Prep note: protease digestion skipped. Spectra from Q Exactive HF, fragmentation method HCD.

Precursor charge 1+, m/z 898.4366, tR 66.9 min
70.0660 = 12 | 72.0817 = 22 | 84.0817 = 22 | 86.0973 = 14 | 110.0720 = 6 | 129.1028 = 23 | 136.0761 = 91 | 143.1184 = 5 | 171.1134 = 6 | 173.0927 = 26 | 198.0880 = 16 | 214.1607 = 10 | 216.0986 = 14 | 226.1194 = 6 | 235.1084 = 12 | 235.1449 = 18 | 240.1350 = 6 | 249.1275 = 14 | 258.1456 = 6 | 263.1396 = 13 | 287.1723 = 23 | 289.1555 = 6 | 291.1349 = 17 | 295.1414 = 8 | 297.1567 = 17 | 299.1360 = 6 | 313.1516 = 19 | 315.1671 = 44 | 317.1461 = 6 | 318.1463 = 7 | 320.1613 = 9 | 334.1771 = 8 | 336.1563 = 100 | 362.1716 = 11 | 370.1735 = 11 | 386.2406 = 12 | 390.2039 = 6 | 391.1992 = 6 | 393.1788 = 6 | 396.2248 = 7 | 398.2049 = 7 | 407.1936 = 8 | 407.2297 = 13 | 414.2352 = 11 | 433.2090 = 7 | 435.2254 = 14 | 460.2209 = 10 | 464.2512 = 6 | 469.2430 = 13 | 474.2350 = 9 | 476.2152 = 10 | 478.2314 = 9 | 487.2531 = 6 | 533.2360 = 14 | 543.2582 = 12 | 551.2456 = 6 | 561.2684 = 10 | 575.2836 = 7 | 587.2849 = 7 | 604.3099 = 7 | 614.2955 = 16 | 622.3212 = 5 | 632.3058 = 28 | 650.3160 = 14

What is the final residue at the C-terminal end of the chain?
That is methionine (M).

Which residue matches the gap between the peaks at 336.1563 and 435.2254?
The residue mass of valine (V) is 99.0684, which matches the gap of 99.0691.

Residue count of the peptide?
It contains 9 residues.

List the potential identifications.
{"TAYVGSAVM": "99%"}

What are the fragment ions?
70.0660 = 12 ? | 72.0817 = 22 imm V | 84.0817 = 22 ? | 86.0973 = 14 ? | 110.0720 = 6 ? | 129.1028 = 23 ? | 136.0761 = 91 imm Y | 143.1184 = 5 ? | 171.1134 = 6 ? | 173.0927 = 26 b2 | 198.0880 = 16 int. GSA-H2O | 214.1607 = 10 ? | 216.0986 = 14 int. GSA | 226.1194 = 6 ? | 235.1084 = 12 ? | 235.1449 = 18 ? | 240.1350 = 6 int. SAV-H2O | 249.1275 = 14 y2 | 258.1456 = 6 int. SAV | 263.1396 = 13 ? | 287.1723 = 23 ? | 289.1555 = 6 ? | 291.1349 = 17 ? | 295.1414 = 8 ? | 297.1567 = 17 ? | 299.1360 = 6 ? | 313.1516 = 19 ? | 315.1671 = 44 int. VGSA | 317.1461 = 6 ? | 318.1463 = 7 ? | 320.1613 = 9 y3 | 334.1771 = 8 int. AYV | 336.1563 = 100 b3 | 362.1716 = 11 ? | 370.1735 = 11 ? | 386.2406 = 12 ? | 390.2039 = 6 ? | 391.1992 = 6 int. AYVG | 393.1788 = 6 ? | 396.2248 = 7 ? | 398.2049 = 7 ? | 407.1936 = 8 y4 | 407.2297 = 13 a4 | 414.2352 = 11 ? | 433.2090 = 7 ? | 435.2254 = 14 b4 | 460.2209 = 10 ? | 464.2512 = 6 ? | 469.2430 = 13 ? | 474.2350 = 9 b5-H2O | 476.2152 = 10 ? | 478.2314 = 9 ? | 487.2531 = 6 ? | 533.2360 = 14 ? | 543.2582 = 12 ? | 551.2456 = 6 ? | 561.2684 = 10 b6-H2O | 575.2836 = 7 ? | 587.2849 = 7 ? | 604.3099 = 7 ? | 614.2955 = 16 ? | 622.3212 = 5 a7 | 632.3058 = 28 b7-H2O | 650.3160 = 14 b7

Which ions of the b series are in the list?
b2, b3, b4 and b7.

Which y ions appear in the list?
y2, y3 and y4.